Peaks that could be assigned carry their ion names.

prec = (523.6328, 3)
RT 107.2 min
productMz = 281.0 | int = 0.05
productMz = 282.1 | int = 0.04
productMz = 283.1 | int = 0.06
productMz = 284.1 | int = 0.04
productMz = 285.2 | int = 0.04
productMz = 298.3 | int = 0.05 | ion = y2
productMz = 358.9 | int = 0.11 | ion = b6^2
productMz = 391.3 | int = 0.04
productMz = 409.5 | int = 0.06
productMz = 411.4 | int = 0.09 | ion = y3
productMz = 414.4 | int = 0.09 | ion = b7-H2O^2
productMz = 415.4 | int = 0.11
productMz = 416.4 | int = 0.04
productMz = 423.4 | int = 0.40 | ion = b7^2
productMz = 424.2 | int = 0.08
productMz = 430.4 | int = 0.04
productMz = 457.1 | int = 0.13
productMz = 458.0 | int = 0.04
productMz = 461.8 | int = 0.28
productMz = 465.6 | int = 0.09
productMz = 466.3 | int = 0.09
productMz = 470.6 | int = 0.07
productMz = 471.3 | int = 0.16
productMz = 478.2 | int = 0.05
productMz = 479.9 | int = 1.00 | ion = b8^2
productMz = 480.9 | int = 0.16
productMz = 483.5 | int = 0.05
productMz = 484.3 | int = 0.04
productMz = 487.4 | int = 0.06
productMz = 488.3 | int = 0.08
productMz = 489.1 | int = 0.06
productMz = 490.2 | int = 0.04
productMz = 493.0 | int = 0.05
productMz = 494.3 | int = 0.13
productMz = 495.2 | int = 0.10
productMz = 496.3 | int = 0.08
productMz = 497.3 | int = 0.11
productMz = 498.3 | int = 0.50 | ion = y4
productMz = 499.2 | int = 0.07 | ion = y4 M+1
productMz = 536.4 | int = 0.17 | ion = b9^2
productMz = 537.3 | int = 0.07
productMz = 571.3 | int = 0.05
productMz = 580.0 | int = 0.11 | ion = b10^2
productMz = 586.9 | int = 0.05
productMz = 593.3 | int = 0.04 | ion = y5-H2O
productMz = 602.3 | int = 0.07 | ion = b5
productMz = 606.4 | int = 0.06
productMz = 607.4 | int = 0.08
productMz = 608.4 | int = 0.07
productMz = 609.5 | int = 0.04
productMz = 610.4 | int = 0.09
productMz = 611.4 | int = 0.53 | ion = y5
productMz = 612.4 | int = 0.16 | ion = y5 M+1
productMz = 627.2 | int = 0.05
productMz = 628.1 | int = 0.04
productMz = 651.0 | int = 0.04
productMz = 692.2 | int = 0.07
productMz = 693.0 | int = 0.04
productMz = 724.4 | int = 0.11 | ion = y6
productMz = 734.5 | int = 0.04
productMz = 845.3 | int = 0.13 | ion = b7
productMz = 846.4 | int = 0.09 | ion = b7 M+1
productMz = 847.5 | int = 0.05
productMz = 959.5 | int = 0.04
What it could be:
* IHHDVNELLSLLR[Label:13C(6)15N(4)] 99%
Mods: a heavy SILAC label on R13; Precursor mass error: +3.5 ppm; Explained intensity: 52%; Backbone bonds with an ion: 7 of 12; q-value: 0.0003; Taxon: Homo sapiens; Precursor neutral mass: 1567.877 Da

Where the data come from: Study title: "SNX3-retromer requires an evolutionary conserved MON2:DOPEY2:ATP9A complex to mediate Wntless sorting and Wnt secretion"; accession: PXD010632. The sample was obtained from Homo sapiens. Recorded for this sample: strain: RPE-1; material: cell lysate; extract: GFP nanotrap immunoprecipitation; silac channels: GFP (light), GFP-SNX3 (medium), GFP-SNX12 (heavy). enzyme=trypsin. The instrument in this experiment was LTQ Orbitrap Velos; ions were fragmented by CID. Fragment masses are of low resolution, good to about 0.5 m/z.